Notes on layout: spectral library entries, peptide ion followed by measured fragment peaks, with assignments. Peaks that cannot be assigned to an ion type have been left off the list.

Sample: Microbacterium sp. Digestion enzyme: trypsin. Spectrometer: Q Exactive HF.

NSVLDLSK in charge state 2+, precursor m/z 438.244
72.081 335 immonium V
84.081 162 immonium K-NH3
86.097 999 immonium L/I
87.056 286 a1
88.040 73 immonium D
129.102 149 y1-H2O
147.112 55 y1
174.087 216 a2
184.073 44 b2-H2O
202.082 189 b2
216.133 72 y2-H2O
234.145 159 y2
347.230 166 y3
462.255 141 y4
558.313 41 y5-NH3
575.340 342 y5
674.412 122 y6
761.432 50 y7
Est. probability: 99%